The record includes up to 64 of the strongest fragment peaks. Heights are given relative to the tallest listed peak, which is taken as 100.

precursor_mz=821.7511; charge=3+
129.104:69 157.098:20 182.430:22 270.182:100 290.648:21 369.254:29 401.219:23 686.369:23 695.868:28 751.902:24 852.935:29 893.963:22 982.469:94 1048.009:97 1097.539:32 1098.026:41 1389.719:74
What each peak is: 129.104: a2, 157.098: b2, 270.182: b3, 369.254: b4, 686.369: y12-H2O++, 751.902: y13++, 852.935: y15++, 982.469: y18++, 1048.009: y19++, 1097.539: y20++, 1389.719: y12
Candidates:
- VGIVMGSDSDLPVMKEAVDMLEK | 0.90
PTMs: none
Bond coverage: 7 of 22
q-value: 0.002
Measured neutral mass: 2462.231 Da
Order taken from the database: V1-G2, G6-D8, S9-D10, P12-K23

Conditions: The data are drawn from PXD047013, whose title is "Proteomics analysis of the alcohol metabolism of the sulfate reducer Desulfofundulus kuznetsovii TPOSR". The sample was obtained from Desulfofundulus sp. TPOSR. Experimental condition: strain: TPOSR (DSM 110707); genome: GCF_011393055.1; material: cells; treatment: methanol (20 mM) as electron donor; time: mid-exponential phase. Digestion was done with trypsin. Measured on Orbitrap Exploris 480 (HCD).